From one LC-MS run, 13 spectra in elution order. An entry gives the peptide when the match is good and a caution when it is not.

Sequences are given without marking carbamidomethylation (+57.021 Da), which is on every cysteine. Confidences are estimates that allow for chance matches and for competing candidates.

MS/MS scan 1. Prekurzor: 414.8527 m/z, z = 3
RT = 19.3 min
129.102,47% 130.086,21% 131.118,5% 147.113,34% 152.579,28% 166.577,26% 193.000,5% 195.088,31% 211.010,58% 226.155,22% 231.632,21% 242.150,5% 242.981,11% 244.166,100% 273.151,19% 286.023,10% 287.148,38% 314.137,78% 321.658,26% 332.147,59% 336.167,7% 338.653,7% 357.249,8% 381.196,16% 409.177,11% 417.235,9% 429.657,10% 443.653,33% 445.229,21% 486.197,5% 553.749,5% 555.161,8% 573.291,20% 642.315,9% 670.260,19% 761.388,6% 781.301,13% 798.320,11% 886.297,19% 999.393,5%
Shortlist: unidentified

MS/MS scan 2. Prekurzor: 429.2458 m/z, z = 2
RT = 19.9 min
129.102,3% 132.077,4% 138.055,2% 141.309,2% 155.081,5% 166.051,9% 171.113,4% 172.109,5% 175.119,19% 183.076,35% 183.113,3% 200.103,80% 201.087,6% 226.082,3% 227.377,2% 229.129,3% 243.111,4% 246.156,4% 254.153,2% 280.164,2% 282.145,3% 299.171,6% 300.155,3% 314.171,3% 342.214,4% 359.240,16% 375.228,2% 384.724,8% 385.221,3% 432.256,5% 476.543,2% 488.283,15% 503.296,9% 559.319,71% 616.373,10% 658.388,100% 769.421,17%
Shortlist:
1) AQVAELAR	near certain
Mods: none
Precursor error: +0.4 ppm
From protein: 2-dehydro-3-deoxyphosphooctonate aldolase (kdsA, Q8XDE7)
Residues: 219-226
Fragment annotation: internal VA = 171.113, a2 = 172.109, y1 = 175.119, b2-NH3 = 183.076, b2 = 200.103, internal AE = 201.087, y2-NH3 = 229.129, y2 = 246.156, y5^2+ = 280.164, b3-NH3 = 282.145, b3 = 299.171, internal VAE = 300.155, internal AEL = 314.171, y3-NH3 = 342.214, y3 = 359.240, y7-H2O^2+ = 384.724, y4 = 488.283, y5 = 559.319, y6 = 658.388, y7-NH3 = 769.421

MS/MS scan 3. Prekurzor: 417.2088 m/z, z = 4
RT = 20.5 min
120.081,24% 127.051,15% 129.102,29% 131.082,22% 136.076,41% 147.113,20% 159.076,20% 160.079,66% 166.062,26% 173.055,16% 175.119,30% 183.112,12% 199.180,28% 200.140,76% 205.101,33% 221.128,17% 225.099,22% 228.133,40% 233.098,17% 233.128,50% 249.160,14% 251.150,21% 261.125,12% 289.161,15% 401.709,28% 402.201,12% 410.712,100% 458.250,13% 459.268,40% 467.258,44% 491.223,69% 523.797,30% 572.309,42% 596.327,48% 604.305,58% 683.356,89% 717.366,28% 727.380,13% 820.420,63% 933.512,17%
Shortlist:
1) MTGDNTLIHSHGINR	near certain
Mods: none
Precursor error: +0.5 ppm
From protein: Hydrogenase-2 small chain (hybO, P69743)
Residues: 1-15
Fragment annotation: internal TG-CO = 131.082, internal TG = 159.076, internal GD = 173.055, y1 = 175.119, internal IN-CO = 200.140, a2 = 205.101, internal HS = 225.099, internal IN = 228.133, b2 = 233.098, internal IH = 251.150, y2 = 289.161, y7-H2O^2+ = 401.709, y7-NH3^2+ = 402.201, y7^2+ = 410.712, y8-H2O^2+ = 458.250, y4 = 459.268, y8^2+ = 467.258, y9^2+ = 523.797, y5 = 596.327, y6 = 683.356, y13^2+ = 717.366, y7 = 820.420, y8 = 933.512

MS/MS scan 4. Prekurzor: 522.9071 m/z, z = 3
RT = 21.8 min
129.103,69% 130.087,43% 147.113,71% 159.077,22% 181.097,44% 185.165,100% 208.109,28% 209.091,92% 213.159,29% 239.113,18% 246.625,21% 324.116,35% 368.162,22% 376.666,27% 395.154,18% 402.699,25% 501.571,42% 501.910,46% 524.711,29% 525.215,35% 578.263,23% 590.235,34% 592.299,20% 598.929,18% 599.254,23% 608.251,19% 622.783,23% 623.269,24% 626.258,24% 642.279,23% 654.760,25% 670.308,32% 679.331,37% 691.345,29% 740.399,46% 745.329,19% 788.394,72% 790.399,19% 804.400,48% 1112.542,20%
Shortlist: no reliable match

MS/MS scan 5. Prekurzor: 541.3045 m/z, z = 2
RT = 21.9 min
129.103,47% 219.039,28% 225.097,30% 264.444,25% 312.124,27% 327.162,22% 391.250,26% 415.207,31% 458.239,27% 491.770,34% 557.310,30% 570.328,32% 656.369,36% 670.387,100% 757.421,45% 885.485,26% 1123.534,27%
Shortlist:
1) VPQTVVAPDR	near certain
Mods: none
Precursor error: +1.6 ppm
Fragment annotation: y4 = 458.239, y9^2+ = 491.770, y5 = 557.310, y6 = 656.369, y7 = 757.421, y8 = 885.485

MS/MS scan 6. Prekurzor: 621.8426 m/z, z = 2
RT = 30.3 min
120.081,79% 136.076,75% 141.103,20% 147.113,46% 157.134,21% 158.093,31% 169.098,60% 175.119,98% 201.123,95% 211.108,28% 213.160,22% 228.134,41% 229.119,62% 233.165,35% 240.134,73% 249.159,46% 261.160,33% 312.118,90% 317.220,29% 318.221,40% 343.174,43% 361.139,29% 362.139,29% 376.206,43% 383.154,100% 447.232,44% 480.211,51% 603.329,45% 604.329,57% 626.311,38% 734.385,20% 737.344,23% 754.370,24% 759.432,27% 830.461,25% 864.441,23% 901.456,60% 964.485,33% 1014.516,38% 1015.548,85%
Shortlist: none found

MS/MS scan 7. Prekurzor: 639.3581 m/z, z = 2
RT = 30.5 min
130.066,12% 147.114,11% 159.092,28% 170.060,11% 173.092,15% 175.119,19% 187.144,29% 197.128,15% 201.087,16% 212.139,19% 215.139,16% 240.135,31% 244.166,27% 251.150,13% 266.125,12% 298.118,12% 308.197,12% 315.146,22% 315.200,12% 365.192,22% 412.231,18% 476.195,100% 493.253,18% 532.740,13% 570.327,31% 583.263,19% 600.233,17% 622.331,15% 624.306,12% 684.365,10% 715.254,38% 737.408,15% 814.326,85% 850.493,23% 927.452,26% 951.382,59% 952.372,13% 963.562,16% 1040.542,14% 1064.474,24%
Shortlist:
1) WQILLQHPSR	very likely
Mods: none
Precursor error: -1.9 ppm
From protein: Replication restart protein PriA (priA, P17888)
Residues: 689-698
Fragment annotation: immonium W = 159.092, y1 = 175.119, b2-NH3 = 298.118, b2 = 315.146, y6 = 737.408, y7 = 850.493

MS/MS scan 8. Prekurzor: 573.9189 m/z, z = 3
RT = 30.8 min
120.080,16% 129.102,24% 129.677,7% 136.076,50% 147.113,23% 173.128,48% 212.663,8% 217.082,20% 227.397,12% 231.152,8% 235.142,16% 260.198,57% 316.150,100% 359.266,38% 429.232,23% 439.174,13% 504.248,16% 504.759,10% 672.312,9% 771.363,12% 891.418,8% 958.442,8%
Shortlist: unassigned

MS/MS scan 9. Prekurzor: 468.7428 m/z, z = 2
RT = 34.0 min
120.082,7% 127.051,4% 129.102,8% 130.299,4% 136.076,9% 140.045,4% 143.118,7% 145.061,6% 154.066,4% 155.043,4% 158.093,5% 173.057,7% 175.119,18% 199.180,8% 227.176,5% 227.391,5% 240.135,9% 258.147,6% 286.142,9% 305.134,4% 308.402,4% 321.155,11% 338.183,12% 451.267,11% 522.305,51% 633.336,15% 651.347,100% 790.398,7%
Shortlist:
1) DGIEALYR	near certain
Mods: none
Precursor error: -0.2 ppm
From protein: Bifunctional polymyxin resistance protein ArnA (arnA, Q8XDZ3)
Residues: 542-549
Fragment annotation: immonium Y = 136.076, a2 = 145.061, b2-H2O = 155.043, y1-NH3 = 158.093, b2 = 173.057, y1 = 175.119, a3 = 258.147, b3 = 286.142, y2-NH3 = 321.155, y2 = 338.183, y3 = 451.267, y4 = 522.305, y5-H2O = 633.336, y5 = 651.347

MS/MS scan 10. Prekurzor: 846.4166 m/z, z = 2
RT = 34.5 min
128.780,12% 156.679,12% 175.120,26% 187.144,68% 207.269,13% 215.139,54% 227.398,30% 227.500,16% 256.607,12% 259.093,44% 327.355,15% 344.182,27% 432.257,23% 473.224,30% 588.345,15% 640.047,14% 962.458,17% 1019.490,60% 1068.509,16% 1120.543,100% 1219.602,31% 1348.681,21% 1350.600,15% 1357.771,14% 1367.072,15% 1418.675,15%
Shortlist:
1) TLEEVTGDQMGVTGVR	near certain
Mods: none
Precursor error: -0.6 ppm
From protein: Thioredoxin reductase (trxB, P0A9P5)
Residues: 207-222
Fragment annotation: y1 = 175.120, a2 = 187.144, b2 = 215.139, internal EE = 259.093, b3 = 344.182, y4 = 432.257, b4 = 473.224, y6 = 588.345, y9 = 962.458, y10 = 1019.490, y11 = 1120.543, y12 = 1219.602

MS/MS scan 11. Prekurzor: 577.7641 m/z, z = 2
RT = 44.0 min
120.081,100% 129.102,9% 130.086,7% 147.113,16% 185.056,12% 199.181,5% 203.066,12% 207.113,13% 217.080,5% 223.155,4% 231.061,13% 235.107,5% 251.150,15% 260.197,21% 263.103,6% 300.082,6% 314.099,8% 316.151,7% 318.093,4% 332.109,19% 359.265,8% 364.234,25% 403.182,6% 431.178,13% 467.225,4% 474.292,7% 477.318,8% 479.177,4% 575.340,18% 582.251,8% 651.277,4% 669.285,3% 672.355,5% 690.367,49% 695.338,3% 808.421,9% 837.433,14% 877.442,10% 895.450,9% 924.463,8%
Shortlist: unknown
Some peaks fit a peptide that may have been co-isolated: IIHLTDDSFDTDVLK, 3+, precursor 577.96. Ions: y1 = 147.113, y2 = 260.197, y3 = 359.265, b3 = 364.234, y4 = 474.292, b4 = 477.318, y5 = 575.340, y6 = 690.367, b7 = 808.421, y7 = 837.433, b8 = 895.450, y8 = 924.463

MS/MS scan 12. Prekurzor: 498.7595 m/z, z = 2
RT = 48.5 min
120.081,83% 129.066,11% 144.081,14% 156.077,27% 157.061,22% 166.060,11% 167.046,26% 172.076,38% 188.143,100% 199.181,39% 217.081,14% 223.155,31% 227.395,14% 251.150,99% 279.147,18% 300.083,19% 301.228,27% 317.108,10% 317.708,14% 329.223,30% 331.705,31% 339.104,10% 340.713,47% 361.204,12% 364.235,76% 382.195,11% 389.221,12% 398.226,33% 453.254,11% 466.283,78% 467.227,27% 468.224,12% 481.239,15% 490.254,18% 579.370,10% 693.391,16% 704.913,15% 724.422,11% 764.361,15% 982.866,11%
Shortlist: none found

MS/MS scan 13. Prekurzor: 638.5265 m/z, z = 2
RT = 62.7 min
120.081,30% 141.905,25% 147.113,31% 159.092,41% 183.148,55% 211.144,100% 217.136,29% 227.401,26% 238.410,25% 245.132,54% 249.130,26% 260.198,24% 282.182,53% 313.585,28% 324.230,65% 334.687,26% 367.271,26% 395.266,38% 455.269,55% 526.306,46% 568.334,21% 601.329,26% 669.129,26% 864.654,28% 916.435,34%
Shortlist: no reliable match

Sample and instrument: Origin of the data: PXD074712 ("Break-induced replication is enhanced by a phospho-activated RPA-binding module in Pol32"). The study's record names Escherichia coli and Saccharomyces cerevisiae. Sample conditions: material: recombinant Trx-Pol32 RBM (aa 248-264) fusion protein expressed in E. coli; treatment: in vitro kinase reaction with TAP-tagged Cka2. Digestion: trypsin. MS/MS on Orbitrap Exploris 480, fragmentation by HCD.